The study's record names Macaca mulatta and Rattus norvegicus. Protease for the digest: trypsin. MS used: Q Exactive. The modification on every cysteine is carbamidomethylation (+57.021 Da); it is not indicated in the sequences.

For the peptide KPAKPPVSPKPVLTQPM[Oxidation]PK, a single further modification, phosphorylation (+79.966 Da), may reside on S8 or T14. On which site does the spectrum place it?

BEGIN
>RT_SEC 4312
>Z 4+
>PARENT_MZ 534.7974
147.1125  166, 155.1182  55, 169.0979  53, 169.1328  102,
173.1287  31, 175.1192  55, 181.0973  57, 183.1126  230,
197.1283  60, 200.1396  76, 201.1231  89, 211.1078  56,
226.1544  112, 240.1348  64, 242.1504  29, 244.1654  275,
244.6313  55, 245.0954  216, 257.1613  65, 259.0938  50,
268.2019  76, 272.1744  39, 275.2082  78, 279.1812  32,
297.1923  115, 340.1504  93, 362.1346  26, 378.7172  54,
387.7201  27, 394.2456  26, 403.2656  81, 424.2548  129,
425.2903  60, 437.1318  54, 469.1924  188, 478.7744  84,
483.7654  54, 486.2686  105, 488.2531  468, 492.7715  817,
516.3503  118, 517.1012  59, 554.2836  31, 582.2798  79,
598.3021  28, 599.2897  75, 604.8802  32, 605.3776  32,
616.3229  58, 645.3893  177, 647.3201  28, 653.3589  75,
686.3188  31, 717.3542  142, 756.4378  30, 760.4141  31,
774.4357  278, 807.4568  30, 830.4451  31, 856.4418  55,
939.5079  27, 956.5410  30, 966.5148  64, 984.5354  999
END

The answer is S8, corresponding to KPAKPPVS[Phospho]PKPVLTQPM[Oxidation]PK. Modification at S8 explains y6 at 717.3542 and y7 at 830.4451; modification at T14 does not.

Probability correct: 0.99
Peaks accounted for: 147.1125 y1 | 226.1544 b2 | 244.1654 y2 | 244.6313 y4++ | 279.1812 b3-H2O | 297.1923 b3 | 394.2456 b8-H3PO4++ | 424.2548 y4-CH4SO | 425.2903 b4 | 488.2531 y4 | 599.2897 y5-NH3 | 604.8802 b12-H3PO4++ | 605.3776 b12-H3PO4++ iso1 | 653.3589 y6-CH4SO | 717.3542 y6 | 807.4568 y15-H3PO4++ | 830.4451 y7 | 856.4418 y15++